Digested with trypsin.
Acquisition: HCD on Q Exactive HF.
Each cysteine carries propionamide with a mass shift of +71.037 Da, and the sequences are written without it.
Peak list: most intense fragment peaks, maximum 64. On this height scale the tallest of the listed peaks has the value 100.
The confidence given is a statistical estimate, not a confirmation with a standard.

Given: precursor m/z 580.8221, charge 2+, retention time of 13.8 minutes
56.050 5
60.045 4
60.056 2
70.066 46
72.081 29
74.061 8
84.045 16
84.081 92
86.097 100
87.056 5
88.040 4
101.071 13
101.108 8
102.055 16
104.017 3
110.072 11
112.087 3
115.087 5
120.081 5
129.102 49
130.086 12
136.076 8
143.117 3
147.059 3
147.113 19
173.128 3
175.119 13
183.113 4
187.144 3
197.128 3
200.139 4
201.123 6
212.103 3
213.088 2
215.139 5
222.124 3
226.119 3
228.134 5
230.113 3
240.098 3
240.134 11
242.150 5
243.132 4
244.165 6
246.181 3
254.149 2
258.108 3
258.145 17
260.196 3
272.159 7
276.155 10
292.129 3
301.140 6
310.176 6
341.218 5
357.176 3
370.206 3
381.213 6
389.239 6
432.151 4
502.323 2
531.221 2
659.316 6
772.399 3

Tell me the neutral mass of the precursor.
Result 1159.630 Da; calc: (m/z − 1.00728) × 2.

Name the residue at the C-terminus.
Lysine, written K.

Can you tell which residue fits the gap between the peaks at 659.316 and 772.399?
The residue mass of leucine or isoleucine (L/I) is 113.084, which matches the gap of 113.083.

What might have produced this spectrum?
KCEQVLIEK - confident

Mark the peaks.
- Imm-V, 72.081
- Imm-E-18, 84.045
- Imm-K-17, 84.081
- Imm-L/I, 86.097
- Imm-Q, 101.071
- a1, 101.108
- Imm-E, 102.055
- y1-18, 129.102
- y1-17, 130.086
- y1, 147.113
- y2-18, 258.145
- y2, 276.155
- QVL internal, 341.218
- EQV internal, 357.176
- y3, 389.239
- CEQ internal, 432.151
- y4, 502.323
- CEQV internal, 531.221
- b5, 659.316
- b6, 772.399

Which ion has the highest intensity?
The ion Imm-L/I accounts for m/z 86.097: the immonium ion of leucine or isoleucine.

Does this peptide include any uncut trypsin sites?
1, namely after K1.

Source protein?
Cullin-1 (CUL1, Q13616), residues 290 to 298.

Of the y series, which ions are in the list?
y1, y2, y3 and y4.